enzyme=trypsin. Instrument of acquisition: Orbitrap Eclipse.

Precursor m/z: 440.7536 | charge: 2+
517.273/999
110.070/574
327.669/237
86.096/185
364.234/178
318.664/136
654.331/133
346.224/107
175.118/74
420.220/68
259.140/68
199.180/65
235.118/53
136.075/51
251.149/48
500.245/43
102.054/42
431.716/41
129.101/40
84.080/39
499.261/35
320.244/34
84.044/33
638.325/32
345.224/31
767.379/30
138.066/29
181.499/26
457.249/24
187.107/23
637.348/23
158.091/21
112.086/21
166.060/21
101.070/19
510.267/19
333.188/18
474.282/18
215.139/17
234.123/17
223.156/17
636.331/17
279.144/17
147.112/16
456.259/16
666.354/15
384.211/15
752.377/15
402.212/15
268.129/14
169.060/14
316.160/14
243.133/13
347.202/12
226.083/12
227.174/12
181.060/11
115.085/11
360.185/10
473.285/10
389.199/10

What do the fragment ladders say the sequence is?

The neutral mass of the precursor (m/z 440.7536, 2+) is 879.493 Da.

y series, C-terminal residue first, counted from water plus a proton (19.018):
y1 175.118: +156.100 = R
y3 333.188: +158.070 = a gap, perhaps A + S, or G + T
y4 420.220: +87.032 = S
y5 517.273: +97.053 = P
y6 654.331: +137.058 = H
From the final y ion to the whole peptide (MH+): 226.17 = possibly L/I + L/I

The b-ion series, read from the N-terminus, with a start of 1.007 (one proton):
b2 227.174: +226.167 = possibly L/I + L/I
b3 364.234: +137.060 = H

Combined: <226.167>HPS<158.070>R. These steps give only the mass of each gap.

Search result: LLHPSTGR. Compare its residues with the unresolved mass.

LL weighs 226.168, for the gap of 226.167.
TG weighs 158.069, for the gap of 158.070.
Calculated mass 879.493 Da; observed 879.493 Da.

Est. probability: 0.99
Fragment annotation:
86.096  imm. L/I
110.070  imm. H
112.086  imm. R-NH3
158.091  y1-NH3
175.118  y1
199.180  a2
223.156  internal LH-CO
227.174  b2
235.118  internal HP
251.149  internal LH
259.140  y5^2
316.160  y3-NH3
318.664  y6-H2O^2
327.669  y6^2
333.188  y3
346.224  b3-H2O
364.234  b3
384.211  y7^2
402.212  y4-H2O
420.220  y4
499.261  y5-H2O
500.245  y5-NH3
517.273  y5
654.331  y6